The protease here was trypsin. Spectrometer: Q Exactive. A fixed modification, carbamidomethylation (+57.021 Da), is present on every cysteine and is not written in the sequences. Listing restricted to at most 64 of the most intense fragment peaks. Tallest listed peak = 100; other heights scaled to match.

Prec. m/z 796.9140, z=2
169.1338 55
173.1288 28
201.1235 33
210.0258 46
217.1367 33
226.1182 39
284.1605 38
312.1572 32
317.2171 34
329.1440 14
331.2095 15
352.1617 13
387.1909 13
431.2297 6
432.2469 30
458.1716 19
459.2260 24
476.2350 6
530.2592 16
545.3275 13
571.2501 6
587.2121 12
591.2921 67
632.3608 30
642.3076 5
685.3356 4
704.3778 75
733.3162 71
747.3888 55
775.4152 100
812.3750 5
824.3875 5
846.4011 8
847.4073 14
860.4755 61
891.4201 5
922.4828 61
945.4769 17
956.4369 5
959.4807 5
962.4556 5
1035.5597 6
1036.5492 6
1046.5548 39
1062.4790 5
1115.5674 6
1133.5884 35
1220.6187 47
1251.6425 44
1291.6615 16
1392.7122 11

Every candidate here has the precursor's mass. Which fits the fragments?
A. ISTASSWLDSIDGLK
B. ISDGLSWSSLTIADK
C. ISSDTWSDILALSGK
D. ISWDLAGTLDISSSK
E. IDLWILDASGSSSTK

ISTASSWLDSIDGLK, option A. b and y ions with a match: 12 for A, 3 for B, 2 for C, 2 for D and 1 for E.

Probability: 99%
Fragment annotation:
  173.1288 a2+
  201.1235 b2+
  284.1605 b3-H2O+
  317.2171 y3+
  432.2469 y4+
  545.3275 y5+
  632.3608 y6+
  747.3888 y7+
  860.4755 y8+
  1046.5548 y9+
  1115.5674 y10-H2O+
  1133.5884 y10+
  1220.6187 y11+
  1291.6615 y12+
  1392.7122 y13+